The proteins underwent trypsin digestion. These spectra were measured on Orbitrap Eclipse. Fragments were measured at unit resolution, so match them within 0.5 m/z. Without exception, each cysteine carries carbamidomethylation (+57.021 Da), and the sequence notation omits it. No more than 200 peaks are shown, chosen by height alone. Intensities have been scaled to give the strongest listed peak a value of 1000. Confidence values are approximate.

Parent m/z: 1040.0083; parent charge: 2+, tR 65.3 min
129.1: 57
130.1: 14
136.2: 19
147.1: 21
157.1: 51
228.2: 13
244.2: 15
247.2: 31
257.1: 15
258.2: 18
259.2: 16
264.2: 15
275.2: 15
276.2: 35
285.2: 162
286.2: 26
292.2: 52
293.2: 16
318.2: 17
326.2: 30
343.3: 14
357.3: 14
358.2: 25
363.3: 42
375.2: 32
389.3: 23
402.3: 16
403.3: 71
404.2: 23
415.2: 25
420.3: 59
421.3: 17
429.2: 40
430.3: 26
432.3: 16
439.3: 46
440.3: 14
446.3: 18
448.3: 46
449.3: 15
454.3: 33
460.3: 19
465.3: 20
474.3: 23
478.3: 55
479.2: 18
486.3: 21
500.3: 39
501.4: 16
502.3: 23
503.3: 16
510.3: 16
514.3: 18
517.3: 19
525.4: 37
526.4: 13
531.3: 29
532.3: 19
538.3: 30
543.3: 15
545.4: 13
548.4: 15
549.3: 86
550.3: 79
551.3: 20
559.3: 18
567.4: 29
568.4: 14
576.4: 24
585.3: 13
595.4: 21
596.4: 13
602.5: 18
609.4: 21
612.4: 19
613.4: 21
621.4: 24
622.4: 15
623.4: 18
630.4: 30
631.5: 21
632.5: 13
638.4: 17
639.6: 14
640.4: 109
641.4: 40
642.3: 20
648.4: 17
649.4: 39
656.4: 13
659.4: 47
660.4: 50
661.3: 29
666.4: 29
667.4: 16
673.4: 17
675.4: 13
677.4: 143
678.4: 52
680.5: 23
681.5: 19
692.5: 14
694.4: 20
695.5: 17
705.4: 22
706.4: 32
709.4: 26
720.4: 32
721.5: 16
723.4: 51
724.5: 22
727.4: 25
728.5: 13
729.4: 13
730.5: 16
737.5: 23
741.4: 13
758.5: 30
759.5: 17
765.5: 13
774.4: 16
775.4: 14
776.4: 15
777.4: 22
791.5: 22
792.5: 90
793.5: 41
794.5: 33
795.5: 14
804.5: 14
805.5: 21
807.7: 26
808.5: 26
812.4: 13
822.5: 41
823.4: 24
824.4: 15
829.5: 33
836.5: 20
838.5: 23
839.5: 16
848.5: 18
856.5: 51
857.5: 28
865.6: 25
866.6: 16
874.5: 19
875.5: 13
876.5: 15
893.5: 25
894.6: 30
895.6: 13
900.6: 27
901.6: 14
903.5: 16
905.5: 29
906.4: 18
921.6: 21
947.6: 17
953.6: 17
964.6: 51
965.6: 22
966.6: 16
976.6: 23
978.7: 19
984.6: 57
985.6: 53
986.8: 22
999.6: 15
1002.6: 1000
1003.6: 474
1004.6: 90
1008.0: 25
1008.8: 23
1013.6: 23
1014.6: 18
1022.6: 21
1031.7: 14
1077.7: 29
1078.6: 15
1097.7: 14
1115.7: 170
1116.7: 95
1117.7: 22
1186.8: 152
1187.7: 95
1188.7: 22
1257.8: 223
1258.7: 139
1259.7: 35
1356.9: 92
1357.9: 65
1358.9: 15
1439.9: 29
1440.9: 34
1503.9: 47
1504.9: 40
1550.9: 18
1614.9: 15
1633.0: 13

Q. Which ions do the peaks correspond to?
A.
147.1: y1 +K
276.2: y2 +E
363.3: y3 +S
478.3: y4 +D
549.3: y5 +A
677.4: y6 +Q
792.5: y7 +D
905.5: y8 +L
1002.6: y9 +P
1115.7: y10 +I
1186.8: y11 +A
1257.8: y12 +A
1356.9: y13 +V
1503.9: y14 +M(ox)
157.1: b2 +GV
285.2: b3 +Q
448.3: b4 +Y
576.4: b5 +Q
723.4: b6 +M(ox)
822.5: b7 +V
893.5: b8 +A
964.6: b9 +A
1077.7: b10 +I
531.3: y5-18
659.4: y6-18
660.4: y6-17
984.6: y9-18
705.4: b6-18
706.4: b6-17
805.5: b7-17
420.3: a4
865.6: a8
449.3: b4 isotope
479.2: y4 isotope
678.4: y6 isotope
724.5: b6 isotope
793.5: y7 isotope
823.4: b7 isotope
906.4: y8 isotope
965.6: b9 isotope
1003.6: y9 isotope
1078.6: b10 isotope
1116.7: y10 isotope
1187.7: y11 isotope
1258.7: y12 isotope
1357.9: y13 isotope
1504.9: y14 isotope

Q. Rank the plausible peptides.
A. GVQYQM(ox)VAAIPLDQADSEK (very high, 99%)

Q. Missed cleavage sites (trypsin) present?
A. No site was missed.